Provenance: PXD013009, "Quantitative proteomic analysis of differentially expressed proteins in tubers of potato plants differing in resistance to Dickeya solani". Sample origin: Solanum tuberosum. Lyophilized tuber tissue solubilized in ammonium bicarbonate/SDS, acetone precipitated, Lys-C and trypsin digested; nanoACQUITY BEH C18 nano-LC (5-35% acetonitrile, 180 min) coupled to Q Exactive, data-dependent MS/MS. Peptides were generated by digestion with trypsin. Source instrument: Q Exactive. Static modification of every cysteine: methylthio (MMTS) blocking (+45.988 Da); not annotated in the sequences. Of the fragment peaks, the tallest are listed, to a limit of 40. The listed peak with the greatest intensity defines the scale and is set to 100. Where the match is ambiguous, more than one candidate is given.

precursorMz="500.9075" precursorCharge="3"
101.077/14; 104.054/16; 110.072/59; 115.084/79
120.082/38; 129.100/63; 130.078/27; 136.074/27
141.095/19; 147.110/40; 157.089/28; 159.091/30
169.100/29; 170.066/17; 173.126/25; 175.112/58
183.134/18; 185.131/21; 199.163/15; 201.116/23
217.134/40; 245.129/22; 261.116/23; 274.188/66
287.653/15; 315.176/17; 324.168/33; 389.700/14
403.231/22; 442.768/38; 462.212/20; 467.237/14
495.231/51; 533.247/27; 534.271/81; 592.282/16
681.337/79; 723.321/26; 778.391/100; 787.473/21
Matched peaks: 274.188 (y2 +VR), 403.231 (y3 +E), 534.271 (y4 +M), 681.337 (y5 +F), 778.391 (y6 +P), 389.700 (y6++), 495.231 (b5), 592.282 (b6 +P), 723.321 (b7 +M), 467.237 (a5), 217.134 (int PF-CO), 245.129 (int PF), 104.054 (immonium M), 110.072 (immonium H), 120.082 (immonium F)
Best candidate: GTQHAPMPFMEVR
Probability: 0.99
Could also be: none in contention
Modifications: none | Mass error: -0.4 ppm | Backbone bonds with an ion: 7 of 12 | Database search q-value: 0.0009 | Stretches of unproven order: G1-A5, V12-R13